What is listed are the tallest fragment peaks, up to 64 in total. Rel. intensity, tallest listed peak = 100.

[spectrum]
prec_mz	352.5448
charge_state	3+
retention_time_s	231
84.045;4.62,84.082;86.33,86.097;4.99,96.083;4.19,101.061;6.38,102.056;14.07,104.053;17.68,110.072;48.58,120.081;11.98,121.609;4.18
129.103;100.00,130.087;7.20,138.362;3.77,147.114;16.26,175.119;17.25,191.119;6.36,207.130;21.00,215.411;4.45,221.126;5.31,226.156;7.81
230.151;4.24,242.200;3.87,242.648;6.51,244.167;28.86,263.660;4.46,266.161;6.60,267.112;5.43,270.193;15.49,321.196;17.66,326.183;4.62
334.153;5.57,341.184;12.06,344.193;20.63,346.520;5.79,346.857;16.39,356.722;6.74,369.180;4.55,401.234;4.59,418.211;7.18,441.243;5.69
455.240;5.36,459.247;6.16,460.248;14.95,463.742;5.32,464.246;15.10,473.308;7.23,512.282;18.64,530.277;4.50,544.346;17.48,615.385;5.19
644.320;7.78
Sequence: SGKAPAATKPK
How sure: firm
Mods: none | Chemical formula: C46H82N14O14 | Bond coverage: 6 of 10 | Observed mass: 1054.613 Da | Residues whose order the peaks leave open: S1-A4, T8-K9
Interpreted peaks: 84.08 = imm. K-NH3; 129.10 = y1-H2O; 130.09 = y1-NH3; 147.11 = y1; 221.13 = b5(2+); 226.16 = y2-H2O; 244.17 = y2; 326.18 = b4-H2O; 341.18 = internal PAAT; 344.19 = b4; 356.72 = y7(2+); 441.24 = b5; 473.31 = y4; 512.28 = b6; 544.35 = y5; 615.39 = y6

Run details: The sample was prepared from Nasonia vitripennis. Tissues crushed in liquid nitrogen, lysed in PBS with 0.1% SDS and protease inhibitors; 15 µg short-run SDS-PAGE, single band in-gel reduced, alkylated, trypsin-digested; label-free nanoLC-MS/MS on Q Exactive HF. Proteins were digested with trypsin. Acquisition was done on Q Exactive HF.